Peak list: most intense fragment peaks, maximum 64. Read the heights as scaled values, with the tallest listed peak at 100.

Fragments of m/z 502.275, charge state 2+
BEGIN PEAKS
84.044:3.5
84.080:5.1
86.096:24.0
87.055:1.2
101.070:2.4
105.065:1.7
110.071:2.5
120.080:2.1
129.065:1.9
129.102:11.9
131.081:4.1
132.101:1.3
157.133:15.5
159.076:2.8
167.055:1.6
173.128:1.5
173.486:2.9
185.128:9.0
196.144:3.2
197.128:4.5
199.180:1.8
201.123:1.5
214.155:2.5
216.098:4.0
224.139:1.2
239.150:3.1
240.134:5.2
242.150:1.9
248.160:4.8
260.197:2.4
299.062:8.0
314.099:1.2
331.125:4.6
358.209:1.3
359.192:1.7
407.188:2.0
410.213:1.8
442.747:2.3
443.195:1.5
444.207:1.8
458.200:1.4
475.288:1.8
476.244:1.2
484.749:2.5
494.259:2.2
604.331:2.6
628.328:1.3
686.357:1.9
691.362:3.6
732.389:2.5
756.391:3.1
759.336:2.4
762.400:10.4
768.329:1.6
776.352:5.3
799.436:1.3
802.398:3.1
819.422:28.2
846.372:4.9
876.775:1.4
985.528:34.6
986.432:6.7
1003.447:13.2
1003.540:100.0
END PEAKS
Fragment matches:
248.160	y2 +KT
604.331	y5 +DIQ
732.389	y6 +Q
819.422	y7 +S
410.213	y7^2+
185.128	b2 +AL
628.328	b6
756.391	b7 +Q
442.747	b8^2+ +K
358.209	y3-H2O
359.192	y3-NH3
802.398	y7-NH3
157.133	a2
1003.540	prec
331.125	SQD internal
444.207	LSQD internal
84.044	immonium Q-NH3
84.080	immonium K-NH3
86.096	immonium L/I
101.070	immonium Q
ID: ALSQDIQKT
Chance of being right: 99%
Lower-ranked matches: nothing close
Explained intensity: 55% | Bond coverage: 6 of 8 | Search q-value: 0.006 | Observed mass: 1002.535 Da | Order taken from the database: A1-L2, D5-I6

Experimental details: Organism of origin: Homo sapiens. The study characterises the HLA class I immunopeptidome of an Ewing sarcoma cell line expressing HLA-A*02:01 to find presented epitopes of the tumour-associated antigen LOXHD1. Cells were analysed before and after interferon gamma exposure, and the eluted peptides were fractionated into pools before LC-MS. The sample: run type: fraction series; strain: SK-N-MC expressing HLA-A*02:01; material: cells; health: Ewing sarcoma; treatment: untreated; extract: HLA class I peptides (bb7.2 immunoprecipitation); fraction: 10. These peptides were analyzed without prior protease digestion. The data come from Orbitrap Fusion.